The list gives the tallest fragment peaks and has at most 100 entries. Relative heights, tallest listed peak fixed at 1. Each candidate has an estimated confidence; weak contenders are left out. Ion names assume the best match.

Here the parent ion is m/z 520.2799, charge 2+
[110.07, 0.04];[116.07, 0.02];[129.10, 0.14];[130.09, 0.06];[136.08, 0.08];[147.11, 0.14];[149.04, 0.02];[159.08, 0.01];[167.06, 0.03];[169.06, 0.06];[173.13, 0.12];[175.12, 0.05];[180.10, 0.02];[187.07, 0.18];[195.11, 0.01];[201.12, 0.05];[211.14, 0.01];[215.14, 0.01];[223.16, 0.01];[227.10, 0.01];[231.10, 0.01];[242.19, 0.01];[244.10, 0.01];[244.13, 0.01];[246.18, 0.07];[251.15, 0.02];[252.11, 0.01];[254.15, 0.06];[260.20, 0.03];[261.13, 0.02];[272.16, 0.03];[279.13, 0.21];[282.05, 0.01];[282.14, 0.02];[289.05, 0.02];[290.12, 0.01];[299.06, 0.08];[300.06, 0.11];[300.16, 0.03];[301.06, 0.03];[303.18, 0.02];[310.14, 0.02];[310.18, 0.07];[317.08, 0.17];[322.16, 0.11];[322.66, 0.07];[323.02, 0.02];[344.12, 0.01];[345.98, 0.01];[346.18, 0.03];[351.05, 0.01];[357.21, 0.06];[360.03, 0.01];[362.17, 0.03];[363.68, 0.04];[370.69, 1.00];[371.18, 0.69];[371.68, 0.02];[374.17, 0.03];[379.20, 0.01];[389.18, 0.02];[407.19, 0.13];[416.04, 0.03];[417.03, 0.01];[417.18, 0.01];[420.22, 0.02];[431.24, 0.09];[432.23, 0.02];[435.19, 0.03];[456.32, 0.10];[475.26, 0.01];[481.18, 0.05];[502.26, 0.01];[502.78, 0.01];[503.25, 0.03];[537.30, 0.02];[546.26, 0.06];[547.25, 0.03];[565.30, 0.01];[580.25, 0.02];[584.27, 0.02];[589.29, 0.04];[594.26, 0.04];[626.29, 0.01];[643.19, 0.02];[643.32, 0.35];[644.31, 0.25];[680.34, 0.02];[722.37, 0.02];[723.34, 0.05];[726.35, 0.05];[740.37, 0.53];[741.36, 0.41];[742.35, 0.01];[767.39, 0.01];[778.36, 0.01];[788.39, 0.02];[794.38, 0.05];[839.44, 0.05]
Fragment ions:
* 147.11 = y1 +K
* 246.18 = y2 +V
* 475.26 = y4 +ND
* 589.29 = y5 +N
* 726.35 = y6 +H
* 363.68 = y6^2
* 839.44 = y7 +L
* 420.22 = y7^2
* 201.12 = b2 +SI
* 794.38 = b7
* 129.10 = y1-H2O
* 130.09 = y1-NH3
* 389.18 = b7-NH3^2
* 173.13 = a2
* 110.07 = imm H
Potential peptides: {"SILHNNDVK": 0.90}
Modified residues: none
Chemical formula: C44H74N14O15
Calculated monoisotopic mass: 1038.5458 Da
Bonds covered: 6 of 8
Precursor neutral mass: 1038.545 Da
Order not shown by the fragments: S1-I2, N6-D7

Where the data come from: Biological source: Drosophila melanogaster. Cleavage enzyme: trypsin.